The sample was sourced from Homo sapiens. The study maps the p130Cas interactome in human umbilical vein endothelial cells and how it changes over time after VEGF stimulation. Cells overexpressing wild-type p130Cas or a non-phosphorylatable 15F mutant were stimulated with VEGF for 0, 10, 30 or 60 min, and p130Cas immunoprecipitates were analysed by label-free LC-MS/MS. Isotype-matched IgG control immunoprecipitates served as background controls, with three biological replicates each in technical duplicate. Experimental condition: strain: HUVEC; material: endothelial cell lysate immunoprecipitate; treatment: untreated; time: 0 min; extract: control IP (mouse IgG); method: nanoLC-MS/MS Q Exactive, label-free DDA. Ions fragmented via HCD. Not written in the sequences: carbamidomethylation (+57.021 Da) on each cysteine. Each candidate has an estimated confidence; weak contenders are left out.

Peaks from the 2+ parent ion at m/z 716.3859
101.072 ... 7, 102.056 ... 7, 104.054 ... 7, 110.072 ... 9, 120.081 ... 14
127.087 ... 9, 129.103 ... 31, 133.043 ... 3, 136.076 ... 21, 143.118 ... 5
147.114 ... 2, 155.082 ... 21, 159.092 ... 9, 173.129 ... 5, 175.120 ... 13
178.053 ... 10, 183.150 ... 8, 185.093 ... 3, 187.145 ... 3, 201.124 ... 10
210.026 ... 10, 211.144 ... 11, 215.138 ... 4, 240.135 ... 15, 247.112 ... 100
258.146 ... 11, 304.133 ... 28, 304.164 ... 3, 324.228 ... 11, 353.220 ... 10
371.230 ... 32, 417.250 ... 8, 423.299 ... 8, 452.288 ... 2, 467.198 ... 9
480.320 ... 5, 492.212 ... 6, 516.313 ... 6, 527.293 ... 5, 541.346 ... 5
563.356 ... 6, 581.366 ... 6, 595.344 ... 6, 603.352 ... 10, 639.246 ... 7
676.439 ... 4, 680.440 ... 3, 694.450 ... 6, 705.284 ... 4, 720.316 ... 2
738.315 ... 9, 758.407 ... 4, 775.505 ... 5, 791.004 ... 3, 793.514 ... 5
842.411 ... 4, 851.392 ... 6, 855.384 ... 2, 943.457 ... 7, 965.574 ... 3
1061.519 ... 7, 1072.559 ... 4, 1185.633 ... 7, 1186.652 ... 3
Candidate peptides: {"EKIPIIVGDYGPM": "99%"}
Molecular formula: C66H106N14O19S
Calculated mass: 1430.7479 Da
Precursor error: +6.5 ppm
Share of listed intensity explained: 62%
Precursor neutral mass: 1430.757 Da
Assignments: 102.056: a1 | 104.054: imm(M) | 127.087: int(GP-28) | 136.076: imm(Y) | 155.082: int(GP) | 183.150: int(IP-28) | 211.144: int(IP) | 240.135: b2-18 | 247.112: y2 | 258.146: b2 | 304.133: y3 | 324.228: int(IPI) | 353.220: b3-18 | 371.230: b3 | 423.299: int(PIIV) | 467.198: y4 | 480.320: int(PIIVG) | 563.356: b5-18 | 581.366: b5 | 595.344: int(PIIVGD) | 639.246: y6 | 676.439: b6-18 | 694.450: b6 | 738.315: y7 | 775.505: b7-18 | 793.514: b7 | 851.392: y8 | 965.574: b9